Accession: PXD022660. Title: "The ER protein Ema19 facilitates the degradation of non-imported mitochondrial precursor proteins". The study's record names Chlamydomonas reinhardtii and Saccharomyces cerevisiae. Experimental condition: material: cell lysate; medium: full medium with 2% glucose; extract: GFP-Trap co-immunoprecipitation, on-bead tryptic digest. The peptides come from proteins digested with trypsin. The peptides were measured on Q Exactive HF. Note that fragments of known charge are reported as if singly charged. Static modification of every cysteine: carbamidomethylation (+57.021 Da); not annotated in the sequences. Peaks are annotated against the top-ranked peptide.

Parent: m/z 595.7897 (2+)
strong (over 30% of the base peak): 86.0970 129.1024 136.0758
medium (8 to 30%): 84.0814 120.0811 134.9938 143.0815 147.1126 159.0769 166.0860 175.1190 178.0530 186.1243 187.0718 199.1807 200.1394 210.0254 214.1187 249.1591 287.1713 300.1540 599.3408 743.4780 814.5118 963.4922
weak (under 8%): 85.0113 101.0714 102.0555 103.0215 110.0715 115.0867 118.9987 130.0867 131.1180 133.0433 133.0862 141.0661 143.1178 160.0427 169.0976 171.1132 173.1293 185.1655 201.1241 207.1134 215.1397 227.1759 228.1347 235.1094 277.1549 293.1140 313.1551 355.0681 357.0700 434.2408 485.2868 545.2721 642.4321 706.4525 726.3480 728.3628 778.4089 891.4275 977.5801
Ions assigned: 166.09 (y1), 313.16 (y2), 728.36 (y6), 891.43 (y7), 187.07 (b2), 300.15 (b3), 159.08 (a2), 287.17 (int(TGK)), 434.24 (int(TGKF)), 84.08 (imm(K-NH3)), 86.10 (imm(L/I)), 102.06 (imm(E)), 120.08 (imm(F)), 136.08 (imm(Y))
Assignment: GEIYETGKFF - 0.99
Modified residues: none; Elemental formula: C57H79N11O17; Calculated mass: 1189.5655 Da; From protein: Acyl-CoA desaturase 1 (OLE1, P21147); Position in protein: 501-510; Protein's organism: Saccharomyces cerevisiae; Measured neutral mass: 1189.565 Da